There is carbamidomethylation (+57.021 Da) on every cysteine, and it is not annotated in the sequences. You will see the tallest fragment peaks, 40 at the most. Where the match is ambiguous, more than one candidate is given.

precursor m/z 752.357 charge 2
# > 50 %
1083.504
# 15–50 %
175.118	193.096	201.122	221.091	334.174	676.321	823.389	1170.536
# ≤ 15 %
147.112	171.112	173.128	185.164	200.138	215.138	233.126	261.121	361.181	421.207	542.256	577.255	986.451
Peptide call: GYLSPYFVTDADR
Reliability: 99%
Could also be: nothing close
Monoisotopic mass: 1502.7042 Da | Intensity explained: 95% | Bond coverage: 9 of 12 | Measured neutral mass: 1502.699 Da
Assignments: 1083.504 -> y9; 221.091 -> b2; 193.096 -> a2; 175.118 -> y1; 1170.536 -> y10; 823.389 -> y7; 201.122 -> internal-LS; 334.174 -> b3; 676.321 -> y6; 577.255 -> y5; 986.451 -> y8; 542.256 -> y9(2+); 261.121 -> internal-PY; 361.181 -> y3; 233.126 -> internal-PY-CO; 421.207 -> b4; 173.128 -> internal-LS-CO

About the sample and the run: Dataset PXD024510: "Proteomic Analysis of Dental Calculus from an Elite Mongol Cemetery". The peptides result from digestion with trypsin. Instrument: Q Exactive.